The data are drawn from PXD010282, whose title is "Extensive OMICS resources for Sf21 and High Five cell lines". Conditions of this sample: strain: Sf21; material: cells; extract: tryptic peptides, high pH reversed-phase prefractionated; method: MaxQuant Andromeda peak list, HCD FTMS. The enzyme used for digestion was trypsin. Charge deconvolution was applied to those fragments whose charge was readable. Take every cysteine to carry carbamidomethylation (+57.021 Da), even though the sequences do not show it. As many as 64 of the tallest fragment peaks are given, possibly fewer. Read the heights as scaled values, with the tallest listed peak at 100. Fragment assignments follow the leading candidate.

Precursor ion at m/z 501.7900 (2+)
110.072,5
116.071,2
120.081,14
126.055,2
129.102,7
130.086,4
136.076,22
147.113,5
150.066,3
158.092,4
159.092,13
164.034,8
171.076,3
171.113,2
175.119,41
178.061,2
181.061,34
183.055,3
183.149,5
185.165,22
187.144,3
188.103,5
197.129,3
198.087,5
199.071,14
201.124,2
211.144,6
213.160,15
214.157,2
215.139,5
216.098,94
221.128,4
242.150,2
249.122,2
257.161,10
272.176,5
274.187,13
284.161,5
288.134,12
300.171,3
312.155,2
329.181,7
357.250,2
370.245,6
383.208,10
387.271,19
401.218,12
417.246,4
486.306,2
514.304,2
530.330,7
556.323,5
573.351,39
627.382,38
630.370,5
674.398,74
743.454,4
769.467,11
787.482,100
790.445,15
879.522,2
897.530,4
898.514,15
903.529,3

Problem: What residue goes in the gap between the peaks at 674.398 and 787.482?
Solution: Peak-to-peak difference 113.084; matches leucine or isoleucine (L/I), residue mass 113.084.

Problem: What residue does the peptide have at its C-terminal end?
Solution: R (arginine).

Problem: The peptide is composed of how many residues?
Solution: The peptide is 8 residues long.

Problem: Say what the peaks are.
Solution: 158.092 is y1-NH3; 159.092 is imm(W); 175.119 is y1; 185.165 is IV-CO internal; 187.144 is LT-CO internal; 188.103 is a2; 197.129 is LT-H2O internal; 198.087 is b2-H2O; 199.071 is b2-NH3; 213.160 is IV internal; 214.157 is QL-CO internal; 215.139 is LT internal; 216.098 is b2; 242.150 is QL internal; 257.161 is y2-NH3; 272.176 is WI-CO internal; 274.187 is y2; 288.134 is TW internal; 300.171 is WI internal; 312.155 is b3-NH3; 329.181 is b3; 370.245 is y3-NH3; 383.208 is LTW-H2O internal; 387.271 is y3; 401.218 is LTW internal; 514.304 is LTWI internal; 556.323 is y4-NH3; 573.351 is y4; 674.398 is y5; 769.467 is y6-H2O; 787.482 is y6; 897.530 is y7-H2O; 898.514 is y7-NH3

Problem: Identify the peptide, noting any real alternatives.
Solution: SQLTWIVR [99%]

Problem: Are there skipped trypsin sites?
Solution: No site was missed.

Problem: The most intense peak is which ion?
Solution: The ion observed at m/z 787.482 is y6. It represents the last 6 residues (LTWIVR), charge 1+.